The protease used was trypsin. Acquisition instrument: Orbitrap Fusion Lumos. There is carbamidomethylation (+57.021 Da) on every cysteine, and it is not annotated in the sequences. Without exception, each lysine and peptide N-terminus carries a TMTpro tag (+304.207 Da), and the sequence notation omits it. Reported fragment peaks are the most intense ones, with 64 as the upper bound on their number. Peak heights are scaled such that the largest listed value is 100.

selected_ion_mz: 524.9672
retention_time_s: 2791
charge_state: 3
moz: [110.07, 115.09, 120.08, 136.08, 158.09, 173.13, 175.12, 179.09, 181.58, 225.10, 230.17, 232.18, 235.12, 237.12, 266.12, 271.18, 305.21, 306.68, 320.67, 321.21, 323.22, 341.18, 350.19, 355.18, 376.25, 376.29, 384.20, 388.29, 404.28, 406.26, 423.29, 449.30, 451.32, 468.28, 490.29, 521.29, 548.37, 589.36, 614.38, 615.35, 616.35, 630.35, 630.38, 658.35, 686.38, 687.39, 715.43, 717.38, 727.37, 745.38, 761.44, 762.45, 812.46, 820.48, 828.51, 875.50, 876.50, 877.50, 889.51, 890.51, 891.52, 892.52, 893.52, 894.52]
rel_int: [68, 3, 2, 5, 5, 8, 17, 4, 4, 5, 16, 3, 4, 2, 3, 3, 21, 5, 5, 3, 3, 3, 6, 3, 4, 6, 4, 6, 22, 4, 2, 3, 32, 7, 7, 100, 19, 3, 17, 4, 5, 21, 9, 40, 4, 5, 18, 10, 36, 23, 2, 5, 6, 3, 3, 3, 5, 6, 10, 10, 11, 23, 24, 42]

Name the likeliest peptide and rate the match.
TDHSITYK, probability 0.99

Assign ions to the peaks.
{"H immonium": 110.07, "Y immonium": 136.08, "HS internal": 225.10, "tag ion": 305.21, "b3-H2O++": 320.67, "b1": 406.26, "y1": 451.32, "b2": 521.29, "y2": 614.38, "a3": 630.35, "b3": 658.35, "y3": 715.43, "a4": 717.38, "b4-H2O": 727.37, "b4": 745.38, "y4": 828.51}